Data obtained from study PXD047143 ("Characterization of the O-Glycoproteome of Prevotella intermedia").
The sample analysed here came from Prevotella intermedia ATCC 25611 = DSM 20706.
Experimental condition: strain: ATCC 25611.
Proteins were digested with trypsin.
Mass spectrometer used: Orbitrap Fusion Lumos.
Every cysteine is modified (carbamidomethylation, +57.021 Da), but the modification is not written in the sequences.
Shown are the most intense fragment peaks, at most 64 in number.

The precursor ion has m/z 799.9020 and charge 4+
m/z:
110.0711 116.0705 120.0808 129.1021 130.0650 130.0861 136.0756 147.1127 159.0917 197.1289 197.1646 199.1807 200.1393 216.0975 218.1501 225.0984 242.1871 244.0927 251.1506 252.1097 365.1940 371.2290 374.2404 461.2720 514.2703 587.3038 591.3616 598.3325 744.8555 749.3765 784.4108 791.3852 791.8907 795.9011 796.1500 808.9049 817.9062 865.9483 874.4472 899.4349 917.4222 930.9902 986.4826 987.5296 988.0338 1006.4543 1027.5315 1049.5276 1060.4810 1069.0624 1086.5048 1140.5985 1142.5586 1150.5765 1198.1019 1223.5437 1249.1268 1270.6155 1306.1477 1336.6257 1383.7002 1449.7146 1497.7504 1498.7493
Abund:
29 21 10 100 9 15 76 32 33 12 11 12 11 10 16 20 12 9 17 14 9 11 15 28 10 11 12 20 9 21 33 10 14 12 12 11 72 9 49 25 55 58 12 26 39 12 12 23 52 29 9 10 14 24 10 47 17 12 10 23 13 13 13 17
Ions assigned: y1 147.1127, y2 218.1501, y4 374.2404, y5 461.2720, y6 598.3325, y7 784.4108, y8 899.4349, y9 1027.5315, y9²⁺ 514.2703, y10 1142.5586, y11 1270.6155, y12 1383.7002, y13 1497.7504, y13²⁺ 749.3765, y14²⁺ 817.9062, y15²⁺ 874.4472, y16²⁺ 930.9902, y17²⁺ 987.5296, y18²⁺ 1069.0624, y19²⁺ 1140.5985, y20²⁺ 1198.1019, b2 242.1871, b3 371.2290, b5 587.3038, b8 917.4222, b9 1060.4810, b10 1223.5437, b11 1336.6257, b12 1449.7146, y1-H2O 129.1021, y1-NH3 130.0861, y2-H2O 200.1393, y14-H2O²⁺ 808.9049, internal-NT 216.0975, internal-HS 225.0984, internal-EN 244.0927, internal-LH 251.1506, internal-HN 252.1097, internal-LHN 365.1940, Imm-H 110.0711, Imm-Y 136.0756, Imm-W 159.0917, y17²⁺ M+1 988.0338, y13 M+1 1498.7493
Peptide: KIESENTDE[+14.0157]YIILHNIQDKDWHSGVAK
Conf.: 90%
Modifications: methylation on E9
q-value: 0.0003
Source protein: Peptidase M6 (CTM62_02565, A0A2D3L5B1)
Residues: 406-432
Taxon: Prevotella intermedia
Neutral mass: 3195.579 Da
Order not shown by the fragments: K1-I2, S4-E5, N6-T7, G24-V25